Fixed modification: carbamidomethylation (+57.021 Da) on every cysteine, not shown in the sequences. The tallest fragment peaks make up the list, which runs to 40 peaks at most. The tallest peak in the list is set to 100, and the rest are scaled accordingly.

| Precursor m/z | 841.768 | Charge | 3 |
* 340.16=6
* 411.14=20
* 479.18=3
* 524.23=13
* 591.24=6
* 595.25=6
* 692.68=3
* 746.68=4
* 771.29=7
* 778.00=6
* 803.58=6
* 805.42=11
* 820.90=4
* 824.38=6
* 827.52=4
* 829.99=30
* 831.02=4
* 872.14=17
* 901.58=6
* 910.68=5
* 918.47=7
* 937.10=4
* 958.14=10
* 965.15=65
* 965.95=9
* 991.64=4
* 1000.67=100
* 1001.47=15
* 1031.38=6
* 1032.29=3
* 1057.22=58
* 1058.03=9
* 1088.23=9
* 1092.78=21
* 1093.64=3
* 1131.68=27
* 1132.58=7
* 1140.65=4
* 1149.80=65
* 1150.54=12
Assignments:
b3: 340.16
b4: 411.14
b5: 524.23
y5: 591.24
b6: 595.25
y12 2+: 692.68
y14 2+: 778.00
y7: 805.42
y16 2+: 872.14
b18 2+: 910.68
y8: 918.47
b19-H2O 2+: 958.14
y18 2+: 965.15
y19-H2O 2+: 991.64
y19 2+: 1000.67
y20 2+: 1057.22
b21 2+: 1088.23
y21 2+: 1092.78
b22 2+: 1131.68
y22-H2O 2+: 1140.65
y22 2+: 1149.80
Proposed peptide: [Delta:H(2)C(2)]-AQNAIAGEGMGISHELITLEISSR
Posterior probability: 0.85
Competing matches: none found
Share of listed intensity explained: 76%
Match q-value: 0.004
Organism: Homo sapiens
Neutral mass: 2522.282 Da
Residues whose order the peaks leave open: A1-Q2, G7-E8, G9-M10, G11-I12, S13-L16, E20-I21, S23-R24

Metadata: This sample is of Homo sapiens origin. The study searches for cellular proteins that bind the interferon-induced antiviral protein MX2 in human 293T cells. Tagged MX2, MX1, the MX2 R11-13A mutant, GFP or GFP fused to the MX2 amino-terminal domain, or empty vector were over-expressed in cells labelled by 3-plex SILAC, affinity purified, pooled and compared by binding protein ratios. Sample conditions: strain: 293T; material: cell lysate; extract: streptavidin affinity purification. Peptides were produced with trypsin as the protease. These spectra were measured on LTQ Orbitrap Velos. Expect fragment mass errors of up to 0.5 m/z.